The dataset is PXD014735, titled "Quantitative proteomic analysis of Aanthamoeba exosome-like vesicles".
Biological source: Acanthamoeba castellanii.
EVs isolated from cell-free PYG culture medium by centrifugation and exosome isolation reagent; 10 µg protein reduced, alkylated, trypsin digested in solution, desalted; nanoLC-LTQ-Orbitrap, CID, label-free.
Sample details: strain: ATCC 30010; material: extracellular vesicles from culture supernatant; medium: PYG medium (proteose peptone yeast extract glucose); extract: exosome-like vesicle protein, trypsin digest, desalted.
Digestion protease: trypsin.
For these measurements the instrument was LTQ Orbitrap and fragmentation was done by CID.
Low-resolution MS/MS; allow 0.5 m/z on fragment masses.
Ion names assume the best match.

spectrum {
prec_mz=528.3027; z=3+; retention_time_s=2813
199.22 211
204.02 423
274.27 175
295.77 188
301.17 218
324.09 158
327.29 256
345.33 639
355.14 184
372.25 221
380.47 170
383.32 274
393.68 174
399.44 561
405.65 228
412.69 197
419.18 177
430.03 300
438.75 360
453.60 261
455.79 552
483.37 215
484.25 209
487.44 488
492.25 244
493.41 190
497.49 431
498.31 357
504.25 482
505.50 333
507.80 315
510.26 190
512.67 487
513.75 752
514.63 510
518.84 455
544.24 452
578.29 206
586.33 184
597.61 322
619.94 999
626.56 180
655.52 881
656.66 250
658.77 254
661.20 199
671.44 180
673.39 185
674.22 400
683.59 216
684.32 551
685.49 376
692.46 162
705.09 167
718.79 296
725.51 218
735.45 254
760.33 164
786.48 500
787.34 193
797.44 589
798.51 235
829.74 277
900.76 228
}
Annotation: 274.27 y2 | 345.33 y3 | 544.24 y5 | 673.39 y6 | 786.48 y7 | 692.46 y14^2 | 372.25 b4 | 684.32 b8 | 797.44 b9 | 399.44 b9^2 | 455.79 b10^2 | 619.94 b13^2 | 655.52 b14^2 | 705.09 b15^2 | 327.29 y3-H2O | 355.14 b4-NH3 | 787.34 y7+i | 798.51 b9+i
Potential peptides: {"AQATAAGIIIEQAAVR": "confident"}
Elemental formula: C68H119N21O22; Intensity explained: 36%; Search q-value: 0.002; Taxon: Acanthamoeba castellanii; Termini: one end was not made by the enzyme; Order not fixed by the main ion series: A1-Q2, A3-T4, A5-I8, Q12-A13